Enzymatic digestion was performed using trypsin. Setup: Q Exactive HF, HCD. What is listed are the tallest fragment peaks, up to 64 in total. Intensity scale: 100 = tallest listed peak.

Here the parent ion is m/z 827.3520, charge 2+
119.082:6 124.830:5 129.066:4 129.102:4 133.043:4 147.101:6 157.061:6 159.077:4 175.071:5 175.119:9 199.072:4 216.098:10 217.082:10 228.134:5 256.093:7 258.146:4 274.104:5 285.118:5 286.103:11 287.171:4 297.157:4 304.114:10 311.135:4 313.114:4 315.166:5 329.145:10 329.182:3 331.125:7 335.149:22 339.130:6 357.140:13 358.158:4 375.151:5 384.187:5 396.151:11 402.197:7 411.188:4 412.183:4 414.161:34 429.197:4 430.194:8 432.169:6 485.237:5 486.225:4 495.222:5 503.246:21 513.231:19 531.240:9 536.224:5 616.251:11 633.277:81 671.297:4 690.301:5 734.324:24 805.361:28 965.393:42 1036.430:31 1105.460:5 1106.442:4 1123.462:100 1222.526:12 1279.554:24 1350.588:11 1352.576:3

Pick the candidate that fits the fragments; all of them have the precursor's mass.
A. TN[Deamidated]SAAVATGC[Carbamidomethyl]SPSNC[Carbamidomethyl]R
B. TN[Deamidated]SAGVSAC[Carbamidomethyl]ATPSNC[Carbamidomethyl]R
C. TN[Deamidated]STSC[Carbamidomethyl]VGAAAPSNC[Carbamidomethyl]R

(B)

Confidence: high, 98%
Fragment matches:
y1+	175.119
y2+	335.149
y4+	536.224
y5+	633.277
y6+	734.324
y7+	805.361
y8+	965.393
y9+	1036.430
y10+	1123.462
y11+	1222.526
y12+	1279.554
y13+	1350.588
b2+	217.082
b3+	304.114
b4+	375.151
b5+	432.169
b6+	531.240
y5-NH3+	616.251
y10-H2O+	1105.460
y10-NH3+	1106.442
b2-H2O+	199.072
b3-H2O+	286.103
b4-H2O+	357.140
b5-H2O+	414.161
b6-H2O+	513.231
b8-H2O+	671.297
a6+	503.246
int(AG)	129.066
int(SA)	159.077
int(SAG)	216.098
int(AGV)	228.134
int(N[Deamidated]SA-H2O)	256.093
int(VSA)	258.146
int(N[Deamidated]SA)	274.104
int(SAGV)	315.166
int(N[Deamidated]SAG)	331.125
imm C(cam)	133.043